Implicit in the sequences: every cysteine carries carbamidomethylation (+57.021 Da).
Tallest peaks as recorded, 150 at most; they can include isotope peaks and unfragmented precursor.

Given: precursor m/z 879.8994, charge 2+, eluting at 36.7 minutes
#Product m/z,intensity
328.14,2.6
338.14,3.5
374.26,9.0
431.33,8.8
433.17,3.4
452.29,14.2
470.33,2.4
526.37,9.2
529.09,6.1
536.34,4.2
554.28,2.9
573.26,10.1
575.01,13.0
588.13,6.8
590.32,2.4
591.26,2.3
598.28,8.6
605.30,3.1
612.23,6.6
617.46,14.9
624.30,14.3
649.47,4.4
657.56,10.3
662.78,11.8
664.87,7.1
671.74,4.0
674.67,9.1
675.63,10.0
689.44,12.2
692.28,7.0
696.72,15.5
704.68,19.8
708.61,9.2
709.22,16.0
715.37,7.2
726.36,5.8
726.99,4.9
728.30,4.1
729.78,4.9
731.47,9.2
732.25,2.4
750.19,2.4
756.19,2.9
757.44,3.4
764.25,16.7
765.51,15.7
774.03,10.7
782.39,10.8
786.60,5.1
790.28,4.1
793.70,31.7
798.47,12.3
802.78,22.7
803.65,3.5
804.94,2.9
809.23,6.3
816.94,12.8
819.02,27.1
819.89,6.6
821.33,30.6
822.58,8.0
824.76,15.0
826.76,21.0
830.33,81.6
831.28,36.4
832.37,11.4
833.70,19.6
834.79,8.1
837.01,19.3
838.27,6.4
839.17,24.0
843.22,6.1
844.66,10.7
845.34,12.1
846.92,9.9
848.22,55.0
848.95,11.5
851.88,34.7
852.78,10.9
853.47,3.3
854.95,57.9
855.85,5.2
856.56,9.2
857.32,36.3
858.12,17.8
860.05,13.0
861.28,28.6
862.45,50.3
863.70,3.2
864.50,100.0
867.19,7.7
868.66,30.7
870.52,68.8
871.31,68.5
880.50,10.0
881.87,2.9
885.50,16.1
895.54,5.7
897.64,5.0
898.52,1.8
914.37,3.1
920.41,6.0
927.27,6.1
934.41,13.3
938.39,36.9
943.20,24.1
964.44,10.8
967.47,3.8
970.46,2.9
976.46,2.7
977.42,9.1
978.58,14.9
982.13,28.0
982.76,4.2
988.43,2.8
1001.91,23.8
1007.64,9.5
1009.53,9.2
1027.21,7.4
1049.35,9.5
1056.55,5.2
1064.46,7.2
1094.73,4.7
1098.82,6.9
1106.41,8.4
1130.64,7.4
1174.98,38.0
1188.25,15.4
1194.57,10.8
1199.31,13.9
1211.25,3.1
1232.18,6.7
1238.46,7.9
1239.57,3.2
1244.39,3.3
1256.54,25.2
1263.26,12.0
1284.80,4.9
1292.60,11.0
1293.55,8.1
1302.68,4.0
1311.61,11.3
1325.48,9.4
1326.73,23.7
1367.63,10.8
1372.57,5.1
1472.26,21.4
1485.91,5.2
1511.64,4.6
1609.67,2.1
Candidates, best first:
  ATSSSSSSSGVGM(ox)SVGQGR(me) (high, 85%)
Mods: oxidation on M13 and methylation on R19
Formula: C66H115N23O31S
Calculated monoisotopic mass: 1757.7850 Da
Precursor mass error: -0.4 ppm
Intensity explained: 15%
Cleavages seen: 10 of 18
Taxon: Mus musculus
Residues whose order the peaks leave open: A1-T2, G12-M13, S14-V15, Q17-R19
Assigned peaks: 374.26: y3 | 431.33: y4 | 617.46: y6 | 821.33: y8 | 1064.46: y11 | 1238.46: y13 | 1325.48: y14 | 793.70: y17++ | 782.39: b9 | 839.17: b10 | 938.39: b11 | 590.32: b7-H2O | 1367.63: b16-H2O | 764.25: y7 or b9-H2O | 977.42: y10 or b12-H2O | 870.52: parent-H2O++ | 1239.57: y13 M+1

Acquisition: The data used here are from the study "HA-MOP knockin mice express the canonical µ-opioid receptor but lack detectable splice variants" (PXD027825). The sample comes from Mus musculus. Sample details: material: brain HA immunoprecipitate, HA-MOP gel band; genotype: HA-MOP knock-in (HA-tagged Oprm1); treatment: morphine; dose: 30 mg/kg i.p; time: 30 min; extract: anti-HA immunoprecipitation, in-gel tryptic digest. Cleavage enzyme: trypsin. Instrument: LTQ Orbitrap Velos (fragmentation by CID). Fragments were measured at unit resolution, so match them within 0.5 m/z.